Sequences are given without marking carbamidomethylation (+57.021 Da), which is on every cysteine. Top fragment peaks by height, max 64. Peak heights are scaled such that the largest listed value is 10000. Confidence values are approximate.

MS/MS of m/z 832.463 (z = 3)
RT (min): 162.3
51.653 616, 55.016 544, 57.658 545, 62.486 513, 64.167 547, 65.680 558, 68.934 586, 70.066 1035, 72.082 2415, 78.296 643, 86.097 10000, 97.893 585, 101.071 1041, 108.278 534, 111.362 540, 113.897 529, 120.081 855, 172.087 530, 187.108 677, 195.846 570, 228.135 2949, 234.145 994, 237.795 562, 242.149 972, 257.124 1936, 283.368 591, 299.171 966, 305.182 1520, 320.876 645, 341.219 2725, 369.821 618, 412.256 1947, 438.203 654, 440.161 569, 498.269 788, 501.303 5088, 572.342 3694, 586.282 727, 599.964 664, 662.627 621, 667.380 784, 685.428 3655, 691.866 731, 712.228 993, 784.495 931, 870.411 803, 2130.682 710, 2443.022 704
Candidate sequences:
#1 INLASSVAELQQQITDVIAPVASK	90%
PTMs: none; Formula: C109H187N29O37; Bond coverage: 9 of 23; Protein: Gly-Xaa carboxypeptidase (CNAG_03420, J9VVK0); Taxon: Cryptococcus neoformans; Observed mass: 2494.367 Da
Peaks accounted for:
51.653 616 = n/a, 55.016 544 = n/a, 57.658 545 = n/a, 62.486 513 = n/a, 64.167 547 = n/a, 65.680 558 = n/a, 68.934 586 = n/a, 70.066 1035 = imm P, 72.082 2415 = imm V, 78.296 643 = n/a, 86.097 10000 = imm L/I, 97.893 585 = n/a, 101.071 1041 = imm Q, 108.278 534 = n/a, 111.362 540 = n/a, 113.897 529 = n/a, 120.081 855 = n/a, 172.087 530 = n/a, 187.108 677 = internal-SV, 195.846 570 = n/a, 228.135 2949 = b2, 234.145 994 = y2, 237.795 562 = n/a, 242.149 972 = y5-H2O++, 257.124 1936 = internal-QQ, 283.368 591 = n/a, 299.171 966 = internal-NLA, 305.182 1520 = y3, 320.876 645 = n/a, 341.219 2725 = b3, 369.821 618 = n/a, 412.256 1947 = b4, 438.203 654 = n/a, 440.161 569 = n/a, 498.269 788 = internal-LQQQ, 501.303 5088 = y5, 572.342 3694 = y6, 586.282 727 = n/a, 599.964 664 = n/a, 662.627 621 = n/a, 667.380 784 = b7-H2O, 685.428 3655 = y7, 691.866 731 = n/a, 712.228 993 = n/a, 784.495 931 = y8, 870.411 803 = n/a, 2130.682 710 = n/a, 2443.022 704 = n/a

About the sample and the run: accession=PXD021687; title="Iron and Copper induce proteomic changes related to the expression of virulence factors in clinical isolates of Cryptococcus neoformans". Biological source: Cryptococcus neoformans VNI. Conditions of this sample: strain: clinical isolate 2807 (VNI); material: cytoplasmic protein extract of yeast cells; medium: minimal medium. Peptides were produced with trypsin as the protease. Acquisition instrument: Q Exactive HF.